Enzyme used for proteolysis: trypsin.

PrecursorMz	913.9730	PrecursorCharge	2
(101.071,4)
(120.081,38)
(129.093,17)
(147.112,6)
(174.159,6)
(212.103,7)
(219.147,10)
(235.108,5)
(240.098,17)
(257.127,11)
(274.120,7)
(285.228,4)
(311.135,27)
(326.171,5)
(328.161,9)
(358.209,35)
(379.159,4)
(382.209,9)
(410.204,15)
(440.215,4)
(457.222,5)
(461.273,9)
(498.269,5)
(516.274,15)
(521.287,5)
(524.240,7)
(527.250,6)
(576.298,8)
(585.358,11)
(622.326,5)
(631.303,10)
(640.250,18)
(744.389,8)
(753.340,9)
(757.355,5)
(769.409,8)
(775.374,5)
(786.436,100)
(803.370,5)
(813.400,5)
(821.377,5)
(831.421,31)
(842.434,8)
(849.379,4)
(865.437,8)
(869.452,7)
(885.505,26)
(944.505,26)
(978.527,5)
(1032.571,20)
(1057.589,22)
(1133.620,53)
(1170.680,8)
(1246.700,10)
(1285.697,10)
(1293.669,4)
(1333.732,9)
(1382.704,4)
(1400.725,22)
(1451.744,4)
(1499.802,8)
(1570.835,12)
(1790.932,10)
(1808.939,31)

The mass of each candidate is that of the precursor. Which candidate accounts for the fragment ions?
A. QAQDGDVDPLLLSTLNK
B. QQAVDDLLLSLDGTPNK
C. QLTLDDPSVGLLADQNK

Candidate B: QQAVDDLLLSLDGTPNK.

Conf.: confident
Assigned peaks: 358.209 -> y3, 831.421 -> y8, 311.135 -> b3-NH3, 944.505 -> y9, 1400.725 -> y13, 1057.589 -> y10, 640.250 -> b6-NH3, 240.098 -> b2-NH3, 410.204 -> b4-NH3, 516.274 -> y5, 1570.835 -> y15, 257.127 -> b2, 631.303 -> y6, 1285.697 -> y12, 753.340 -> b7-NH3, 328.161 -> b3, 1499.802 -> y14, 865.437 -> b8-H2O, 1170.680 -> y11, 744.389 -> y7, 212.103 -> internal PN, 524.240 -> b5-H2O, 147.112 -> y1, 813.400 -> y8-H2O, 978.527 -> b9-H2O, 498.269 -> y5-H2O, 1293.669 -> b12-H2O, 101.071 -> a1, 1382.704 -> y13-H2O, 1451.744 -> b14-H2O